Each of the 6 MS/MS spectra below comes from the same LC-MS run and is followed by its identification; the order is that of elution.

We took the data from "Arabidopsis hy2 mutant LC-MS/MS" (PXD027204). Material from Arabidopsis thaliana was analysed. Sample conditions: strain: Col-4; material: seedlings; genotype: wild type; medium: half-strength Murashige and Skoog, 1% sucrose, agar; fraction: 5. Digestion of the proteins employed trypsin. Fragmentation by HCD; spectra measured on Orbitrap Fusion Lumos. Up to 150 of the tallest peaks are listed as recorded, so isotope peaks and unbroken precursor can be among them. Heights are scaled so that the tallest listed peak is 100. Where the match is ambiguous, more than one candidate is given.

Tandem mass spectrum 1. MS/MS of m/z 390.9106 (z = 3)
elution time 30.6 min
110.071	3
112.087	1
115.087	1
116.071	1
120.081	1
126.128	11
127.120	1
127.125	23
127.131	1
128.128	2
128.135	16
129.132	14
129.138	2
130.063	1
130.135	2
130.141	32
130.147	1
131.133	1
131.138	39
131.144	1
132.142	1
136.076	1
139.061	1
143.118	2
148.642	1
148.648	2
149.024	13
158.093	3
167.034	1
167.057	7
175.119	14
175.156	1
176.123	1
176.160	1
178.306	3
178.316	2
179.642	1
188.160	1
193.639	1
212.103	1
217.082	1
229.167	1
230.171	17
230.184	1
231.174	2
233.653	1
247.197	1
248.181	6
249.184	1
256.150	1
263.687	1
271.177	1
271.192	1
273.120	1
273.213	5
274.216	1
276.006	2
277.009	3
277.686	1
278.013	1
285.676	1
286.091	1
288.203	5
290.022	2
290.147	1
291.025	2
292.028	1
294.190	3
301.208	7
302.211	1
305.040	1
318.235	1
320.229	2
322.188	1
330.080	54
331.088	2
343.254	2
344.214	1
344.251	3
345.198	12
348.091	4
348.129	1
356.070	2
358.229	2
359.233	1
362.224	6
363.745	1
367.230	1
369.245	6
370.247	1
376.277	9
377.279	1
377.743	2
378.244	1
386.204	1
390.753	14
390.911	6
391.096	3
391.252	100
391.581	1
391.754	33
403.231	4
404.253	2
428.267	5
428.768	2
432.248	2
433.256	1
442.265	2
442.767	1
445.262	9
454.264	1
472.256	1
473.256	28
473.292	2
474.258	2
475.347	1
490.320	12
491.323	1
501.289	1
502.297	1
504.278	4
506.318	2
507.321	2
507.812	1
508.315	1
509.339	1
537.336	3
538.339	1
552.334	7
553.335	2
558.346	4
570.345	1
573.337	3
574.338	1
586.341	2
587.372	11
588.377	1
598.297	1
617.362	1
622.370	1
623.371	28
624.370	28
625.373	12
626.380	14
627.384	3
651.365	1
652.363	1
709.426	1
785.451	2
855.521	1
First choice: (+229.16)-RPALSELR
Confidence: 0.90
Backbone bonds with an ion: 6 of 7
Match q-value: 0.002
What each peak is:
Imm-R-NH3	112.087
tag reporter	126.128
tag reporter	127.120
tag reporter	127.125
tag reporter	127.131
tag reporter	128.128
tag reporter	128.135
tag reporter	129.132
tag reporter	129.138
tag reporter	130.135
tag reporter	130.141
tag reporter	130.147
tag reporter	131.133
tag reporter	131.138
tag reporter	131.144
tag reporter isotope	132.142
y1-NH3+	158.093
y1+	175.119
y1+ isotope	176.123
b1++	193.639
cleaved tag	230.171
cleaved tag isotope	231.174
b2-NH3++	233.653
y2-NH3+	271.177
b3++	277.686
y2+	288.203
b5++	377.743
b5++ isotope	378.244
precursor+++	390.911
b6++	442.265
b6++ isotope	442.767
y4+	504.278
b3-NH3+	537.336
b3-NH3+ isotope	538.339
y5+	617.362
y7+	785.451

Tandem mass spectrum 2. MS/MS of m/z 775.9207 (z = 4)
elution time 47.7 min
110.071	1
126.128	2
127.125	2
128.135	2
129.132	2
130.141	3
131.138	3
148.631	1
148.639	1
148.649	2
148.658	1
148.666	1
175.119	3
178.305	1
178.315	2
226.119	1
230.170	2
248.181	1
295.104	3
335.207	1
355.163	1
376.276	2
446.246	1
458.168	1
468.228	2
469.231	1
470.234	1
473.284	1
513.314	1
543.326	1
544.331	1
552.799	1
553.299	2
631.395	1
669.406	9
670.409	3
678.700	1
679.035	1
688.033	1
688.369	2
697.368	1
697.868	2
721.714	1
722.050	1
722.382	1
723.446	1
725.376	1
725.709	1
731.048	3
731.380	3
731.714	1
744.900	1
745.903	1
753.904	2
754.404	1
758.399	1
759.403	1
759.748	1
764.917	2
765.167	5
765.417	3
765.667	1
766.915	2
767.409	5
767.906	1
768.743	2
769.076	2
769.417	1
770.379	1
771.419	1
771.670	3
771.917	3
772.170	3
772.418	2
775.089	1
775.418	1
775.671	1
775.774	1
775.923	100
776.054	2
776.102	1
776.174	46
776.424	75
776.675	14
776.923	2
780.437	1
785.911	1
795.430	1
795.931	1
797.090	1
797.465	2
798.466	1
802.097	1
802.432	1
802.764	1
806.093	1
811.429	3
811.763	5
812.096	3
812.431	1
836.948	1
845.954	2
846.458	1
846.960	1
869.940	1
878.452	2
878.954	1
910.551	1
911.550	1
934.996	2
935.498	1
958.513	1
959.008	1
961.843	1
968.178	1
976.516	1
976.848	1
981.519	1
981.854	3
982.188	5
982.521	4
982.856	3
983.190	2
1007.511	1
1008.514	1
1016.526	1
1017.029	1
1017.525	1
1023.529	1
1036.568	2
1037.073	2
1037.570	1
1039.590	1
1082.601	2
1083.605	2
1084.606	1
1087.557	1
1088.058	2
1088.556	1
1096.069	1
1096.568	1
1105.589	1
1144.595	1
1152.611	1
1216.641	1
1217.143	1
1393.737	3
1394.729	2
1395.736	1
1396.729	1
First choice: (+229.16)-QNHTYRPNRPLTPQEELQPVGQIR
Confidence: 0.90
Backbone bonds with an ion: 8 of 23
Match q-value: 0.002
What each peak is:
Imm-H	110.071
tag reporter	126.128
tag reporter	127.125
tag reporter	128.135
tag reporter	129.132
tag reporter	130.141
tag reporter	131.138
y1+	175.119
cleaved tag	230.170
y6++	335.207
internal PQE	355.163
y4+	473.284
y6+	669.406
y6+ isotope	670.409
b15+++	688.033
y12-H2O++	688.369
b16+++	731.048
b16+++ isotope	731.380
b16+++ 2nd isotope	731.714
b17+++	768.743
b17+++ isotope	769.076
b17+++ 2nd isotope	769.417
precursor-H2O++++	771.419
precursor-NH3++++	771.670
precursor-NH3++++ isotope	771.917
precursor-NH3++++ 2nd isotope	772.170
precursor-NH3++++ 3rd isotope	772.418
precursor++++	775.923
precursor++++ isotope	776.174
precursor++++ 2nd isotope	776.424
precursor++++ 3rd isotope	776.675
y7-NH3+	780.437
b11-NH3++	795.430
b11-NH3++ isotope	795.931
y7+	797.465
y7+ isotope	798.466
b18+++	811.429
b18+++ isotope	811.763
b18+++ 2nd isotope	812.096
b18+++ 3rd isotope	812.431
b12-NH3++	845.954
b12-NH3++ isotope	846.458
b12-NH3++ 2nd isotope	846.960
y8+	910.551
y8+ isotope	911.550
b14-NH3++	958.513
b14-NH3++ isotope	959.008
y18++	1036.568
y18++ isotope	1037.073
y18++ 2nd isotope	1037.570
y9+	1039.590
b16-NH3++	1087.557
b16-NH3++ isotope	1088.058
b16-NH3++ 2nd isotope	1088.556
b16++	1096.069
b16++ isotope	1096.568
b17++	1152.611
b18++	1216.641
b18++ isotope	1217.143
y12+	1393.737
y12+ isotope	1394.729
y12+ 2nd isotope	1395.736
y12+ 3rd isotope	1396.729

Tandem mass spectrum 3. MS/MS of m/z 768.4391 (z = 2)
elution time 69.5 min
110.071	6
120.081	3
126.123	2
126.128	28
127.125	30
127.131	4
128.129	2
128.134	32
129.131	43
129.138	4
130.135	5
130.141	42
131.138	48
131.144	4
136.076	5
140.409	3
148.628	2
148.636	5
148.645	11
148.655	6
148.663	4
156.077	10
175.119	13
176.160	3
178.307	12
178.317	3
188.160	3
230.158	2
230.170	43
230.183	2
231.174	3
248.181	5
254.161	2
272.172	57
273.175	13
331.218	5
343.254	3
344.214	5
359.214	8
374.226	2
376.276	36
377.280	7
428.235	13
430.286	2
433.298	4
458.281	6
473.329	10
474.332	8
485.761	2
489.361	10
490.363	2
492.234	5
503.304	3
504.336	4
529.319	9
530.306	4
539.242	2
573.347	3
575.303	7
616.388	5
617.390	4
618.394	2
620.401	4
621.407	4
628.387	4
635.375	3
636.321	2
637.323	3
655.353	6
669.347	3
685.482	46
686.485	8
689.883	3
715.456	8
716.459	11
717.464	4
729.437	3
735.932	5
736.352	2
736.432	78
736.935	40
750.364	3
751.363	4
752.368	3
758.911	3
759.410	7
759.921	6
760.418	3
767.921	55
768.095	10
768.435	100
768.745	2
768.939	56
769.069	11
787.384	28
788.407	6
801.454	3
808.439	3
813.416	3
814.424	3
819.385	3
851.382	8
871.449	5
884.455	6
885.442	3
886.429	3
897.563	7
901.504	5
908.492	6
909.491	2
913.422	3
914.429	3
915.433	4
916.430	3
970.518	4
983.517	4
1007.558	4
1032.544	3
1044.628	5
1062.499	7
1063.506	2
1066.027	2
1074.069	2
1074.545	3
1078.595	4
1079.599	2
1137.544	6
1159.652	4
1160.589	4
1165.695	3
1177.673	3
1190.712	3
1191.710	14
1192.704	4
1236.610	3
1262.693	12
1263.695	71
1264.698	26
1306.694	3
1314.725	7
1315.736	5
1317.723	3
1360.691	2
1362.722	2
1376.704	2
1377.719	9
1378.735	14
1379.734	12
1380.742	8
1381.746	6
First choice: (+229.16)-EVAVC(+57.02)LMQK(+229.16)
Confidence: 0.90
Backbone bonds with an ion: 7 of 8
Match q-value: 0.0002
What each peak is:
tag reporter	126.123
tag reporter	126.128
tag reporter	127.125
tag reporter	127.131
tag reporter	128.129
tag reporter	128.134
tag reporter	129.131
tag reporter	129.138
tag reporter	130.135
tag reporter	130.141
tag reporter	131.138
tag reporter	131.144
cleaved tag	230.170
cleaved tag isotope	231.174
a1+	331.218
b1+	359.214
y1+	376.276
y1+ isotope	377.280
a2+	430.286
b2+	458.281
y2+	504.336
b3+	529.319
b4+	628.387
y3+	635.375
precursor-NH3++	759.921
precursor-NH3++ isotope	760.418
precursor++	768.435
precursor++ isotope	768.939
b6+	901.504
y5+	908.492
y5+ isotope	909.491
y6+	1007.558
b7+	1032.544
y7+	1078.595
y7+ isotope	1079.599
y8+	1177.673
Probable co-eluting peptide: (+229.16)-NYENYFPK(+229.16), charge 2, m/z 766.91; its peaks: y2+ 473.329, y3+ 620.401, b3+ 636.321, b4+ 750.364, b5+ 913.422

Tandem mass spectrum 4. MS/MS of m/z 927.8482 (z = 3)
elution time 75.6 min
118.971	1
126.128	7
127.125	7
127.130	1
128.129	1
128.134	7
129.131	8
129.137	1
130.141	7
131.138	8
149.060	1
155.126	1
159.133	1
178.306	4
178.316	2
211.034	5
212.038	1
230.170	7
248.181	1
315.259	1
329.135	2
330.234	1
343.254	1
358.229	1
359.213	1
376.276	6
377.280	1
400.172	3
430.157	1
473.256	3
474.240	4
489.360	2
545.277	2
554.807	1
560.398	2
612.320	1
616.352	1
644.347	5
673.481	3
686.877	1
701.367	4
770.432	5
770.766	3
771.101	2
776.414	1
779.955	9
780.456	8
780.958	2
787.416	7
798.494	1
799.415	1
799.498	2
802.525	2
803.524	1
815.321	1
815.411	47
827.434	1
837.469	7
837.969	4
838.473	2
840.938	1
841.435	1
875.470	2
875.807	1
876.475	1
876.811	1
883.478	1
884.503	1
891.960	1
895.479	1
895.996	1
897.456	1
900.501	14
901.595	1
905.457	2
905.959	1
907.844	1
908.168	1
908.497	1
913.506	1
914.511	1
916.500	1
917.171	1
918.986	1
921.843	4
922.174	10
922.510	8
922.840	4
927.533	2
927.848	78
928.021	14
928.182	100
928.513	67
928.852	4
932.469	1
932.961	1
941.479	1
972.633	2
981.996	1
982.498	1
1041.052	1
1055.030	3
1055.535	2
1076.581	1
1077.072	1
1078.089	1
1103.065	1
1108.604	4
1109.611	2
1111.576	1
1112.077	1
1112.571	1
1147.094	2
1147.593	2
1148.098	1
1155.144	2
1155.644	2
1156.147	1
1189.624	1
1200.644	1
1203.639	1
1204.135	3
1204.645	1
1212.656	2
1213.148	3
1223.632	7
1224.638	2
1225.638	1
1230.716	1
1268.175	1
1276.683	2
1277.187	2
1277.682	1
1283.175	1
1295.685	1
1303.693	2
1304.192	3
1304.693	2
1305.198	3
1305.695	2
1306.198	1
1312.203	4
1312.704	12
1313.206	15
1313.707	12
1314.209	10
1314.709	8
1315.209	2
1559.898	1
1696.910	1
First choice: (+229.16)-QDYK(+229.16)DDATREEAVELALK(+229.16)
Confidence: 0.99
Backbone bonds with an ion: 13 of 17
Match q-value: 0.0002
Protein: Proteasome subunit alpha type-4-A (PAC1, O81148)
What each peak is:
tag reporter	126.128
tag reporter	127.125
tag reporter	127.130
tag reporter	128.129
tag reporter	128.134
tag reporter	129.131
tag reporter	129.137
tag reporter	130.141
tag reporter	131.138
cleaved tag	230.170
a1+	330.234
b1+	358.229
y1+	376.276
y1+ isotope	377.280
b2+	473.256
y2+	489.360
b5++	554.807
y3+	560.398
b6++	612.320
y4+	673.481
y16+++	770.432
y16+++ isotope	770.766
y16+++ 2nd isotope	771.101
b9++	776.414
y12++	779.955
y12++ isotope	780.456
y12++ 2nd isotope	780.958
y5+	802.525
y5+ isotope	803.524
y13++	837.469
y13++ isotope	837.969
y13++ 2nd isotope	838.473
b10++	840.938
b10++ isotope	841.435
y6+	901.595
b11++	905.457
b11++ isotope	905.959
precursor-H2O+++	921.843
precursor-NH3+++	922.174
precursor-NH3+++ isotope	922.510
precursor-NH3+++ 2nd isotope	922.840
precursor+++	927.848
precursor+++ isotope	928.182
precursor+++ 2nd isotope	928.513
precursor+++ 3rd isotope	928.852
b12-NH3++	932.469
y7+	972.633
b13-NH3++	981.996
b13-NH3++ isotope	982.498
b14++	1055.030
b14++ isotope	1055.535
b15-NH3++	1103.065
b5+	1108.604
b5+ isotope	1109.611
b15++	1111.576
b15++ isotope	1112.077
b15++ 2nd isotope	1112.571
b16++	1147.094
b16++ isotope	1147.593
b16++ 2nd isotope	1148.098
y16++	1155.144
y16++ isotope	1155.644
y16++ 2nd isotope	1156.147
b17++	1203.639
y17-NH3++	1204.135
y17-NH3++ isotope	1204.645
y17++	1212.656
y17++ isotope	1213.148
b6+	1223.632
b6+ isotope	1224.638
b6+ 2nd isotope	1225.638
y9+	1230.716

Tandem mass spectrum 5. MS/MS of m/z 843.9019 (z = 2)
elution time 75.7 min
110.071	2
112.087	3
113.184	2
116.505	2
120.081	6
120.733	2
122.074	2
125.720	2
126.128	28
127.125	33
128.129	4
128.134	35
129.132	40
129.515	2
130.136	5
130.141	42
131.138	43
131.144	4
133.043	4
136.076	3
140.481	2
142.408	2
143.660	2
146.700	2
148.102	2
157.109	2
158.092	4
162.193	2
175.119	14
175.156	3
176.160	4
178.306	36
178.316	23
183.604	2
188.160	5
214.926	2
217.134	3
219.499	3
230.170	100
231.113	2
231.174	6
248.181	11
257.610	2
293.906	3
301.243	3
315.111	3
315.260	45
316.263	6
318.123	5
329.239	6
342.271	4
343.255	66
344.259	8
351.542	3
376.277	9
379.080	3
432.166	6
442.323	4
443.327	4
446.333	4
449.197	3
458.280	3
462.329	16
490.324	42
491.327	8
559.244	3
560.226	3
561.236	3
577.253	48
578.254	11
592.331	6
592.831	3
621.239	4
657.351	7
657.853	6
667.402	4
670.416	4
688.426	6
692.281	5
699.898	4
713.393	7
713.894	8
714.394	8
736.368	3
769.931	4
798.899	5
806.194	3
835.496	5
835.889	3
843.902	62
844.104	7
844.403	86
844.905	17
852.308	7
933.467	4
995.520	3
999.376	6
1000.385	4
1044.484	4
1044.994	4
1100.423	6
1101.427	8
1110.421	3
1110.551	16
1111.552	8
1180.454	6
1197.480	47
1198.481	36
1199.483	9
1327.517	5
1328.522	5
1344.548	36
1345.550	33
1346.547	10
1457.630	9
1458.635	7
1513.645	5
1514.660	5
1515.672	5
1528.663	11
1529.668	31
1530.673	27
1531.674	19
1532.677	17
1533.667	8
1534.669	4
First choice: (+229.16)-IFPTFC(+57.02)DQNC(+57.02)R
Confidence: 0.99
Backbone bonds with an ion: 9 of 10
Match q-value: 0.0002
What each peak is:
Imm-R-NH3	112.087
Imm-F	120.081
tag reporter	126.128
tag reporter	127.125
tag reporter	128.129
tag reporter	128.134
tag reporter	129.132
tag reporter	130.136
tag reporter	130.141
tag reporter	131.138
tag reporter	131.144
Imm-C(cam)	133.043
y1-H2O+	157.109
y1-NH3+	158.092
y1+	175.119
cleaved tag	230.170
cleaved tag isotope	231.174
a1+	315.260
a1+ isotope	316.263
y2-NH3+	318.123
b1+	343.255
b1+ isotope	344.259
y3-NH3+	432.166
y3+	449.197
a2+	462.329
b2+	490.324
b2+ isotope	491.327
y4-H2O+	559.244
y4-NH3+	560.226
y4+	577.253
y4+ isotope	578.254
internal PTFC(+57.02)D	621.239
b4-H2O+	670.416
b4+	688.426
y5+	692.281
b5+	835.496
precursor++	843.902
precursor++ isotope	844.403
precursor++ 2nd isotope	844.905
y6+	852.308
b6+	995.520
y7+	999.376
y7+ isotope	1000.385
y8+	1100.423
y8+ isotope	1101.427
b7+	1110.551
b7+ isotope	1111.552
y9-NH3+	1180.454
y9+	1197.480
y9+ isotope	1198.481
y9+ 2nd isotope	1199.483
y10-NH3+	1327.517
y10-NH3+ isotope	1328.522
y10+	1344.548
y10+ isotope	1345.550
y10+ 2nd isotope	1346.547

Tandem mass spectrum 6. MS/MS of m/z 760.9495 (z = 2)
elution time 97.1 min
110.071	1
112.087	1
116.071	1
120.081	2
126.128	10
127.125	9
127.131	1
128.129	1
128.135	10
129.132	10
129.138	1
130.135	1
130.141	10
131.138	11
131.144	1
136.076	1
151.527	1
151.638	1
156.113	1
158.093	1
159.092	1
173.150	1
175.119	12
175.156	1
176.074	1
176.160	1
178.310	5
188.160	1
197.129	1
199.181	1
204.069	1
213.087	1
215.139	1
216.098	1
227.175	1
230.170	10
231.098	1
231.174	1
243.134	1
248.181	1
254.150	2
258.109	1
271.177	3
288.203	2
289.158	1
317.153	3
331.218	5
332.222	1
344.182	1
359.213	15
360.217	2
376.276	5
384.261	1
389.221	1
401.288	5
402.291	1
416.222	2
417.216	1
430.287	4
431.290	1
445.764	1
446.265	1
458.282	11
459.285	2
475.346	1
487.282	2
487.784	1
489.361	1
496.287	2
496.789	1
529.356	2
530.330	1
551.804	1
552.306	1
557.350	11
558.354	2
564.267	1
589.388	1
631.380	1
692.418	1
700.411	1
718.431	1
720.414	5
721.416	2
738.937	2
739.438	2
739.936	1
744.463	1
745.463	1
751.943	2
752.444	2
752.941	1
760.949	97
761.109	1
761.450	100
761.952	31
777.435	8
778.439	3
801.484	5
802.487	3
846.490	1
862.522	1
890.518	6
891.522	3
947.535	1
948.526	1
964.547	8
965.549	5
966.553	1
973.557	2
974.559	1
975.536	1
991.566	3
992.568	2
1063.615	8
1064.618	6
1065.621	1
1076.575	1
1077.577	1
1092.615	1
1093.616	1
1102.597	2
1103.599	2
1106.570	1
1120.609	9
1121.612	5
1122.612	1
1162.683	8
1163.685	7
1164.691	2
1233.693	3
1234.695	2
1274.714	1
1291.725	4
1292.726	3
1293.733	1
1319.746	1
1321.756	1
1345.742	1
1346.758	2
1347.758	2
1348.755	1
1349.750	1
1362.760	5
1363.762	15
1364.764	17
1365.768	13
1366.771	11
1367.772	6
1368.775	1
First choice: (+229.16)-EVVYGLTEILR
Confidence: 0.99
Backbone bonds with an ion: 10 of 10
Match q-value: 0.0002
What each peak is:
Imm-R-NH3	112.087
tag reporter	126.128
tag reporter	127.125
tag reporter	127.131
tag reporter	128.129
tag reporter	128.135
tag reporter	129.132
tag reporter	129.138
tag reporter	130.135
tag reporter	130.141
tag reporter	131.138
tag reporter	131.144
Imm-Y	136.076
y1-NH3+	158.093
y1+	175.119
internal LT-H2O	197.129
internal IL-CO	199.181
internal TE-H2O	213.087
internal LT	215.139
internal IL	227.175
cleaved tag	230.170
internal TE	231.098
cleaved tag isotope	231.174
internal EI	243.134
y2-NH3+	271.177
y2+	288.203
a1+	331.218
a1+ isotope	332.222
internal LTE	344.182
b1+	359.213
b1+ isotope	360.217
y3-NH3+	384.261
y3+	401.288
y3+ isotope	402.291
a2+	430.287
a2+ isotope	431.290
b2+	458.282
b2+ isotope	459.285
a3+	529.356
y4+	530.330
b3+	557.350
b3+ isotope	558.354
y5+	631.380
a4+	692.418
b4+	720.414
b4+ isotope	721.416
y6+	744.463
y6+ isotope	745.463
precursor-H2O++	751.943
precursor-H2O++ isotope	752.444
precursor-H2O++ 2nd isotope	752.941
precursor++	760.949
precursor++ isotope	761.450
precursor++ 2nd isotope	761.952
b5+	777.435
b5+ isotope	778.439
y7+	801.484
y7+ isotope	802.487
a6+	862.522
b6+	890.518
b6+ isotope	891.522
y8+	964.547
y8+ isotope	965.549
y8+ 2nd isotope	966.553
b7-H2O+	973.557
b7-H2O+ isotope	974.559
b7+	991.566
b7+ isotope	992.568
y9+	1063.615
y9+ isotope	1064.618
y9+ 2nd isotope	1065.621
a8+	1092.615
a8+ isotope	1093.616
b8-H2O+	1102.597
b8-H2O+ isotope	1103.599
b8+	1120.609
b8+ isotope	1121.612
b8+ 2nd isotope	1122.612
y10+	1162.683
y10+ isotope	1163.685
y10+ 2nd isotope	1164.691
b9+	1233.693
b9+ isotope	1234.695